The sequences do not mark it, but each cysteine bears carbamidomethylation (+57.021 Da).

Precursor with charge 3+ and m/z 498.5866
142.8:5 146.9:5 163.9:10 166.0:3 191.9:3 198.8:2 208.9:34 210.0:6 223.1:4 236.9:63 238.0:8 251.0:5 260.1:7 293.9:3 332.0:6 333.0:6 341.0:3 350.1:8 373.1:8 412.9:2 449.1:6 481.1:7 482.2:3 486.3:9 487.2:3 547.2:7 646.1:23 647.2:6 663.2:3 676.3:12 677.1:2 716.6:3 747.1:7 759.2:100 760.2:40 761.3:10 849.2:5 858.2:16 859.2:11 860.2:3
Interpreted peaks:
- 146.9: y_1
- 260.1: y_2
- 373.1: y_3
- 486.3: y_4
- 646.1: y_5
- 676.3: y_11++
- 142.8: b_2
- 341.0: b_4-H2O
- 647.2: y_5 M+1
Likeliest peptide: AASEKSCNCLLLK
Confidence in the match: confident
Modified residues: only the fixed ones
Calculated monoisotopic mass: 1492.7378 Da
Precursor mass error: +0.1 ppm
Matched intensity: 17%
Backbone bonds with an ion: 6 of 12
Protein: Alpha-enolase (Eno1, P17182)
Protein positions: 331-343
Precursor neutral mass: 1492.738 Da
Order not fixed by the main ion series: S3-N8

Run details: Derived from Mus musculus. Proteins were cut into peptides with trypsin. Acquired on LTQ Orbitrap Velos. Expect fragment mass errors of up to 0.5 m/z.